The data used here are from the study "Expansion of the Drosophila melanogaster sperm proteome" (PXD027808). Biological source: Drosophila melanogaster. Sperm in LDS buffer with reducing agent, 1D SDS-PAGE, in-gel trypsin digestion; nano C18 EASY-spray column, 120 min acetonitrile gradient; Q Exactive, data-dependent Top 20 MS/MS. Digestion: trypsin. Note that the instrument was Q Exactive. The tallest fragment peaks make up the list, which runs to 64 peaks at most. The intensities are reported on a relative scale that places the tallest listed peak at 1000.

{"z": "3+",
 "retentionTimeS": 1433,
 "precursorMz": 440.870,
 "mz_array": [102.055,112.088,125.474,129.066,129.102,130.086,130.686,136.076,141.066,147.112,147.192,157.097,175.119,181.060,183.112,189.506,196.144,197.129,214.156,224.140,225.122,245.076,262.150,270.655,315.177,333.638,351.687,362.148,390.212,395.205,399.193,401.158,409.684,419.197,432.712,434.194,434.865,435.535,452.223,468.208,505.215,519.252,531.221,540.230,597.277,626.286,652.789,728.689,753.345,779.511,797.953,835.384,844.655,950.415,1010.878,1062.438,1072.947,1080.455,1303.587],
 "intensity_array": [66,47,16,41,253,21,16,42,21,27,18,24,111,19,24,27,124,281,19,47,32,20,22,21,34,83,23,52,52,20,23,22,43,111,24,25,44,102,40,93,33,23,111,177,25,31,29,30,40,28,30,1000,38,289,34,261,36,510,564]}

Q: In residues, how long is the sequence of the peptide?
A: 10 residues in total.

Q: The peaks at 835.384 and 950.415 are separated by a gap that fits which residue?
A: Spacing 115.031 -> aspartate (D), residue mass 115.027.

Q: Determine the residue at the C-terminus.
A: Arginine, R.

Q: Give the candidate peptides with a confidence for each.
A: QLEDC(+57.02)REQSR, 99%

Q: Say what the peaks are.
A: 102.055 is immonium E, 112.088 is immonium R-NH3, 175.119 is y1, 214.156 is a2, 224.140 is b2-H2O, 225.122 is b2-NH3, 245.076 is internal-ED, 262.150 is y2, 390.212 is y3, 409.684 is y6-NH3++, 434.865 is parent-H2O+++, 468.208 is b4-H2O, 519.252 is y4, 531.221 is y8-H2O++, 540.230 is y8++, 835.384 is y6, 950.415 is y7

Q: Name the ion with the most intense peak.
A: That peak, m/z 835.384, is y6: the last 6 residues (CREQSR), charge 1+.

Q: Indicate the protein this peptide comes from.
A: MIP22547p1 (Ccy-RA, A0A0D4RRR4), residues 632 to 641 (not unique: other genes encoding it, 1).

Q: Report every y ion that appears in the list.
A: y1, y2, y3, y4, y6, y7 and y8.

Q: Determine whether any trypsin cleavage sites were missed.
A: Missed sites: 1, after R6.